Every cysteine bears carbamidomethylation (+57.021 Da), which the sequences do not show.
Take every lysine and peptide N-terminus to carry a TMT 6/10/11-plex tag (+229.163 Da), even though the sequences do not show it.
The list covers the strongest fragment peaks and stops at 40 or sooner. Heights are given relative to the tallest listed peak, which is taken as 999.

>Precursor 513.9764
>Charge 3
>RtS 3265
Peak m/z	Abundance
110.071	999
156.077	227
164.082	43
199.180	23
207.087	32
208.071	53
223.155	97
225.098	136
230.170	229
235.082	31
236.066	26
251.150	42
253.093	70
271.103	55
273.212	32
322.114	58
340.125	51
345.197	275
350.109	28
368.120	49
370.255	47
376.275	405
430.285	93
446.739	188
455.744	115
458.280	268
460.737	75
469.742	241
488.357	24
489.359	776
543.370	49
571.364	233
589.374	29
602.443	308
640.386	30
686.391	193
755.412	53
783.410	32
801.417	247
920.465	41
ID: DLLN(deam)N(deam)HILK
Chance of being right: 99%
Precursor mass error: -0.0 ppm | Cleavages seen: 8 of 8 | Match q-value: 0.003 | Protein's organism: Homo sapiens | Neutral mass: 1538.907 Da | Order not shown by the fragments: none
Assignments: immonium H 110.071; y2 489.359; y1 376.275; y3 602.443; b1 345.197; b2 458.280; b5 801.417; b6++ 469.742; b3 571.364; cleaved tag 230.170; b4 686.391; internal N(deam)H-CO 225.098; internal HI-CO 223.155; a2 430.285; b6-H2O++ 460.737; internal N(deam)H 253.093; internal N(deam)N(deam)H 368.120; a3 543.370; y4++ 370.255; internal HI 251.150; b6-H2O 920.465; b5-H2O 783.410

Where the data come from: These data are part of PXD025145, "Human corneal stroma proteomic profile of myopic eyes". The origin of the sample is Homo sapiens. Conditions of this sample: run type: fraction series; material: corneal stroma tissue (surgical lenticule); clinical group: myopia; tmt channels: low myopia (3 pools) and high myopia (3 pools); fraction: fraction 5. The protease used was trypsin. The fragmentation method was HCD, and the measurements were made on Q Exactive.